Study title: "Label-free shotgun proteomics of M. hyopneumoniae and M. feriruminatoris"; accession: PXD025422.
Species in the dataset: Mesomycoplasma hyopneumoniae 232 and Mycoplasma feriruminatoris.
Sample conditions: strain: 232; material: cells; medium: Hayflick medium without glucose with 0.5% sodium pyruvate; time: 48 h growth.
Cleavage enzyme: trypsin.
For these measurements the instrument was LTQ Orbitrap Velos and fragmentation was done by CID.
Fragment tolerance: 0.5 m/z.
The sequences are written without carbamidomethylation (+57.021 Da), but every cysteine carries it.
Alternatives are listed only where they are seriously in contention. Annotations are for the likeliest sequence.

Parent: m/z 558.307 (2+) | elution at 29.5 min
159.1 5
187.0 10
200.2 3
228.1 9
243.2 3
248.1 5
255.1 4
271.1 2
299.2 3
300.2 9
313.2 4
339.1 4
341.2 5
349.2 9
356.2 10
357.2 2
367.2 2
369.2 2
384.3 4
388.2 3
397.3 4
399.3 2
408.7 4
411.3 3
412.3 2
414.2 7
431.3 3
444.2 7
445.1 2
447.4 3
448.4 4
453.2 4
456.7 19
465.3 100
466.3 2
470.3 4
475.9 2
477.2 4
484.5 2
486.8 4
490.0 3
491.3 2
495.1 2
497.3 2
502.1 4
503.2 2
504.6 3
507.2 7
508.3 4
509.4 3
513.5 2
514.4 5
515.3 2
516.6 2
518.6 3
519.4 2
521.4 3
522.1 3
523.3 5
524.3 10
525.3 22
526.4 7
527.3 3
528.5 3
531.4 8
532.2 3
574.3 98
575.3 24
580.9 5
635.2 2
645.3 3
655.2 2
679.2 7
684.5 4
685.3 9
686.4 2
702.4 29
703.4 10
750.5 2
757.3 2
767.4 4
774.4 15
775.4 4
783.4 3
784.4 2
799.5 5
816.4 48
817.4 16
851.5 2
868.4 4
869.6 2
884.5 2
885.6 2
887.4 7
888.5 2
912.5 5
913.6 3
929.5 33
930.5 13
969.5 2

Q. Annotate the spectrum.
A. 248.1 is y2 +TK | 349.2 is y3 +T | 477.2 is y4 +Q | 574.3 is y5 +P | 702.4 is y6 +Q | 816.4 is y7 +N | 929.5 is y8 +L | 465.3 is y8^2 | 187.0 is b2 +SV | 300.2 is b3 +L | 414.2 is b4 +N | 767.4 is b7 +QPQ | 868.4 is b8 +T | 969.5 is b9 +T | 685.3 is y6-17 | 912.5 is y8-17 | 397.3 is b4-17 | 524.3 is b5-18 | 525.3 is b5-17 | 750.5 is b7-17 | 851.5 is b8-17 | 159.1 is a2 | 526.4 is b5-17 13C | 575.3 is y5 13C | 686.4 is y6-17 13C | 703.4 is y6 13C | 817.4 is y7 13C | 869.6 is b8 13C | 913.6 is y8-17 13C | 930.5 is y8 13C

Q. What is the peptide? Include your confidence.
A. SVLNQPQTTK, probability 0.99

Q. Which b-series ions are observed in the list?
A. b2, b3, b4, b7, b8 and b9.

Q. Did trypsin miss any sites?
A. There are none.